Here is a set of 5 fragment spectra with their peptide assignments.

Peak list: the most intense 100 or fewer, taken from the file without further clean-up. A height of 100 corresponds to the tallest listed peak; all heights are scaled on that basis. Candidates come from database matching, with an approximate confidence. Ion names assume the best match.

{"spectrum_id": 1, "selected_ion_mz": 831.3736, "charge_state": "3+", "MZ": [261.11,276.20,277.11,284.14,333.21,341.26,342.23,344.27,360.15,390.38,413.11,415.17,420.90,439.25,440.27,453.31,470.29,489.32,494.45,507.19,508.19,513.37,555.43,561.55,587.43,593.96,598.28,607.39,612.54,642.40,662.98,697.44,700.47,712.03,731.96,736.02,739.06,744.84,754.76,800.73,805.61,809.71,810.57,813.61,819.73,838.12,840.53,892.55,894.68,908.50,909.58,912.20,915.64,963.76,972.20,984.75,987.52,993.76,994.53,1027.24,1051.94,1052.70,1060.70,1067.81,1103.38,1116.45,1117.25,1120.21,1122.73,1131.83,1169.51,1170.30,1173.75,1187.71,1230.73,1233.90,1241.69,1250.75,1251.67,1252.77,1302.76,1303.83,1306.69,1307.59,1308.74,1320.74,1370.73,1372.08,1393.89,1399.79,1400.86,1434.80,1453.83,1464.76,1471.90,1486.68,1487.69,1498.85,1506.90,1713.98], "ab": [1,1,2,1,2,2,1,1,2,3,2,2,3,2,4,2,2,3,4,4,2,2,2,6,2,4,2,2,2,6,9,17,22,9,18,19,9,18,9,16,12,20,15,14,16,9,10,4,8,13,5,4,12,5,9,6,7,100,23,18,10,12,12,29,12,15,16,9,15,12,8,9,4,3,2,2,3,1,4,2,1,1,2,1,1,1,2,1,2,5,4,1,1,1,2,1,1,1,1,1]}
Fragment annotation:
  470.29 y4
  840.53 y7 +PC(cam)I
  420.90 y7++
  987.52 y8 +F
  494.45 y8++
  1116.45 y9 +E
  1399.79 y12 +PDA
  700.47 y12++
  736.02 y13++ +A
  809.71 y14++ +F
  838.12 y15++ +G
  894.68 y16++ +L
  993.76 y18++ +PT
  662.98 y18+++
  712.03 y19+++ +M(ox)
  1131.83 y20++ +E
  754.76 y20+++
  360.15 b3 +TEE
  507.19 b4 +M(ox)
  1173.75 b21++
  1169.51 y10-H2O
  1122.73 y20-H2O++
  1400.86 y12 iso1
Ranking:
#1 TEEM(ox)PTLGFAPDAEFPC(cam)IHGEK, 99%
PTMs: oxidation on M4 and carbamidomethylation on C17; Monoisotopic mass: 2491.1036 Da; Bond coverage: 13 of 21; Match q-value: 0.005; Protein: Putative dipeptidase SAV1751 (SAV1751, Q7A2R1); Neutral mass: 2491.099 Da

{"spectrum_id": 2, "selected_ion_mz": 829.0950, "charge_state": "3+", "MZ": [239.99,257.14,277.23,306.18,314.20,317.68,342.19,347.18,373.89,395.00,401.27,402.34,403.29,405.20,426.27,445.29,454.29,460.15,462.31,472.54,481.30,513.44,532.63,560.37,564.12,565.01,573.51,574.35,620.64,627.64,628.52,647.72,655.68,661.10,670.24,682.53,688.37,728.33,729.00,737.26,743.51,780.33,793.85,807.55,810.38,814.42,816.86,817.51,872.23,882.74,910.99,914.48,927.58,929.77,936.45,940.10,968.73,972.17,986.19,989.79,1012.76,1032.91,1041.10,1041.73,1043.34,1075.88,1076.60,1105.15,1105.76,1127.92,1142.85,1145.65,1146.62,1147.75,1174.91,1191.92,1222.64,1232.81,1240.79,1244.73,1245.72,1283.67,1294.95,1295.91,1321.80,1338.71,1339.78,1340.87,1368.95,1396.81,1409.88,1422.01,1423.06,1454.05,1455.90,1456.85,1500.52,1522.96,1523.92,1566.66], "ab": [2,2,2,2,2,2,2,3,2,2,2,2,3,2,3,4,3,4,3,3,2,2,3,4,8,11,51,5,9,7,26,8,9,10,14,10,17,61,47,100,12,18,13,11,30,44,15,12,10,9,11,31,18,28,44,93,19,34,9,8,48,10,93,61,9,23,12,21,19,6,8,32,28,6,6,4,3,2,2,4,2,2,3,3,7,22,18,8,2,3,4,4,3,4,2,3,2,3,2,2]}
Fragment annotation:
  401.27 y3 +PER
  628.52 y5 +LN
  743.51 y6 +D
  814.42 y7 +A
  927.58 y8 +L
  1409.88 y12
  1522.96 y13 +L
  882.74 y15++ +LQ
  1012.76 y17++ +PY
  1041.10 y18++ +G
  1105.15 y19++ +K
  737.26 y19+++
  277.23 b2 +YL
  405.20 b3 +K
  462.31 b4 +G
  1076.60 b9
  780.33 b13++
  872.23 b15++ +LA
  929.77 b16++ +D
  986.19 b17++ +L
  1043.34 b18++ +N
  728.33 b19+++ +P
  445.29 b4-NH3
  807.55 a7
  817.51 b7-H2O or y14-NH3++
  1523.92 y13 iso1
Ranking:
#1 YLKGPYLQLDTEHLADLNPER, 99%
PTMs: none; Monoisotopic mass: 2484.2649 Da; Bond coverage: 13 of 20; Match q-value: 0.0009; Protein: Ferrichrome ABC transporter lipoprotein (NWMN_2078, A0A0H3K9U6); Neutral mass: 2484.263 Da

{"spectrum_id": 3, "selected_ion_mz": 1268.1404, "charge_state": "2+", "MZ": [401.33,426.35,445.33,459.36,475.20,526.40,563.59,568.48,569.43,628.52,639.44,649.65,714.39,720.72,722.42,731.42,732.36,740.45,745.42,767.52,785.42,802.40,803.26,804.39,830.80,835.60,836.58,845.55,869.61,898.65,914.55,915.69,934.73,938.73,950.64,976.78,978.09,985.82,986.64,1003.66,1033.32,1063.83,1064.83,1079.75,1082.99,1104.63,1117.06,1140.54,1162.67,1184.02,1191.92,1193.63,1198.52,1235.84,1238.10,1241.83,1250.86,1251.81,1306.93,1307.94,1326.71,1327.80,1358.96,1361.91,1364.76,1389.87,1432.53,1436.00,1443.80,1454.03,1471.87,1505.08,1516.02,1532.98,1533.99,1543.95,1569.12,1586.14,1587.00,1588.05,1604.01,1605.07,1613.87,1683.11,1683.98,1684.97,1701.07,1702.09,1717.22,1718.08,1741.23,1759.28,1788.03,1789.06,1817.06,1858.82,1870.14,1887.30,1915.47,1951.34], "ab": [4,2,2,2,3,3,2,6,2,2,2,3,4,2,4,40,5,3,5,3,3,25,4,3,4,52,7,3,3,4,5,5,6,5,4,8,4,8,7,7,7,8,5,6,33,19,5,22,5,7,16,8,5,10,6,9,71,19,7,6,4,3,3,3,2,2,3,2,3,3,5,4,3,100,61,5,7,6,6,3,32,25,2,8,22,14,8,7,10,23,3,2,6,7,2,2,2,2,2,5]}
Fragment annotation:
  649.65 y5
  835.60 y7 +GE
  950.64 y8 +D
  1063.83 y9 +I
  1191.92 y10 +K
  1306.93 y11 +D
  1436.00 y12 +E
  1532.98 y13 +P
  1604.01 y14 +A
  1717.22 y15 +L
  1951.34 y17 +YA
  1033.32 y18++ +N
  1082.99 y19++ +V
  1140.54 y20++ +D
  1003.66 b9
  1701.07 b15
  1516.02 y13-NH3
  568.48 b5-NH3
  731.42 b6-NH3
  985.82 b9-H2O
  1326.71 b12-H2O
  1683.11 b15-H2O
  1683.98 b15-NH3
  1870.14 b17-NH3
  802.40 y14++ or b7-NH3
  569.43 b5-NH3 iso1
  732.36 b6-NH3 iso1
  836.58 y7 iso1
  1064.83 y9 iso1
  1307.94 y11 iso1
  1533.99 y13 iso1
  1605.07 y14 iso1
  1684.97 b15-NH3 iso1
  1702.09 b15 iso1
Ranking:
#1 QQDVNYALAPEDKIDGEFTIIR, 99%
PTMs: none; Monoisotopic mass: 2534.2653 Da; Bond coverage: 14 of 21; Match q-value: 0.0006; Protein: Tyrosine--tRNA ligase (tyrS, A6QHR2); Neutral mass: 2534.266 Da

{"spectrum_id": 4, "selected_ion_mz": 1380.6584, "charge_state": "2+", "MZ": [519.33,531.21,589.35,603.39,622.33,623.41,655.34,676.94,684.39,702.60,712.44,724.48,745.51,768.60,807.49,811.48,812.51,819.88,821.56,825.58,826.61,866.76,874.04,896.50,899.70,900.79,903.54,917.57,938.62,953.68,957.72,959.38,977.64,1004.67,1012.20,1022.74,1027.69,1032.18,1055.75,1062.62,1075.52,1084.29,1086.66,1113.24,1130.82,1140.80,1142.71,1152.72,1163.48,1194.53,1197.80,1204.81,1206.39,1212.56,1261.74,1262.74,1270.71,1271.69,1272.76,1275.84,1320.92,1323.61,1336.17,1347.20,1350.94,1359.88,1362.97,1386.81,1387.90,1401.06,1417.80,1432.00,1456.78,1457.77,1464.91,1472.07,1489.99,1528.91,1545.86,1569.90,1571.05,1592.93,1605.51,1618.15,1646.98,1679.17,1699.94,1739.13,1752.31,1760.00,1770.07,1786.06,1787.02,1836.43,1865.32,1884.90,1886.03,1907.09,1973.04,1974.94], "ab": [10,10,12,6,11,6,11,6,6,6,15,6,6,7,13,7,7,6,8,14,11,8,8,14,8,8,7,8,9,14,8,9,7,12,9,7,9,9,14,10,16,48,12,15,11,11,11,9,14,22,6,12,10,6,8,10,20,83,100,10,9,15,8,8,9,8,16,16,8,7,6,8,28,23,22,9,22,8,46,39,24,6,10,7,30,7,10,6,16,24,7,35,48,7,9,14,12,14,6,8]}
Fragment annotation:
  712.44 y6
  825.58 y7 +I
  896.50 y8 +A
  1027.69 y9 +M
  1271.69 y11 +PF
  1456.78 y13 +AN
  1569.90 y14 +L
  1786.06 y16 +SE
  1884.90 y17 +V
  1062.62 b10
  1489.99 b14
  807.49 y7-H2O
  684.39 y12-H2O++
  519.33 b5-H2O
  745.51 b7-H2O
  1457.77 y13 iso1
  1571.05 y14 iso1
  1787.02 y16 iso1
  1886.03 y17 iso1
Ranking:
#1 TNSAYPELVSELANPFMAIYDTDAK, 99%
PTMs: none; Monoisotopic mass: 2759.3000 Da; Bond coverage: 10 of 24; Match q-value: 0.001; Protein: ABC transporter, substrate-binding protein (NWMN_0173, A0A0H3KDN6); Neutral mass: 2759.302 Da

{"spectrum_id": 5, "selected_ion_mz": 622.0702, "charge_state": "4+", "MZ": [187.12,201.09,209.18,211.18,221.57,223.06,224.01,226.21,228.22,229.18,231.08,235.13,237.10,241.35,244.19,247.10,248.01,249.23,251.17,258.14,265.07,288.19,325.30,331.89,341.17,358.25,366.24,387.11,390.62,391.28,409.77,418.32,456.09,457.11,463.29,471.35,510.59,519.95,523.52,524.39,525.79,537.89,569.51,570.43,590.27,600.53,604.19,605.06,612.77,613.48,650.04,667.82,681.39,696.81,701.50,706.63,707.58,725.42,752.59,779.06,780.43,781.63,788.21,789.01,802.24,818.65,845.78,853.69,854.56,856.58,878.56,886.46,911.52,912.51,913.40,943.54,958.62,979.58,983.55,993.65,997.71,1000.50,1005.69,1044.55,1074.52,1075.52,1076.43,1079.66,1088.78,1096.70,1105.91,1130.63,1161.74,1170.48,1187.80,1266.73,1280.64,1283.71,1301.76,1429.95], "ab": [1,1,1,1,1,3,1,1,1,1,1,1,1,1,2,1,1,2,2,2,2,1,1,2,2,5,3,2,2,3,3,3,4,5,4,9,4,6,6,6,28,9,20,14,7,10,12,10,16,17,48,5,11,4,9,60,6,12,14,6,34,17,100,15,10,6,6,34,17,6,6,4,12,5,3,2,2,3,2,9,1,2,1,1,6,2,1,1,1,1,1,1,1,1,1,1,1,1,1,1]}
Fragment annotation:
  590.27 y5
  600.53 y10++
  650.04 y11++ +V
  706.63 y12++ +I
  471.35 y12+++
  788.21 y13++ +Y
  525.79 y13+++
  853.69 y14++ +M
  569.51 y14+++
  681.39 b5
  780.43 b6 +V
  911.52 b7 +M
  1074.52 b8 +Y
  537.89 b8++
  701.50 y6-H2O
  779.06 y13-H2O++
  818.65 b13-H2O++
  752.59 a6
  781.63 b6 iso1
  912.51 b7 iso1
  1075.52 b8 iso1
Ranking:
#1 MRTYEVMYIVRPNIEEDAKK, 99%
PTMs: none; Monoisotopic mass: 2484.2505 Da; Bond coverage: 7 of 19; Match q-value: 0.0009; Protein: Small ribosomal subunit protein bS6 (rpsF, A6QE47); Neutral mass: 2484.252 Da

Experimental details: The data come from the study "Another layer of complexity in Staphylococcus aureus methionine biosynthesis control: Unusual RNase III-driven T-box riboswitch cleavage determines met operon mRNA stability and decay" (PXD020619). Taxonomy: Staphylococcus aureus subsp. aureus str. Newman. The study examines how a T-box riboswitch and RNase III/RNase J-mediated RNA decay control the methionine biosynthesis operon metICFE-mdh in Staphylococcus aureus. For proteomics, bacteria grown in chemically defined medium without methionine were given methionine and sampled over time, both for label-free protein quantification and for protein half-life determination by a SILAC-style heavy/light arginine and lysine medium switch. The proteins were cleaved with trypsin. Low-resolution MS/MS; allow 0.5 m/z on fragment masses.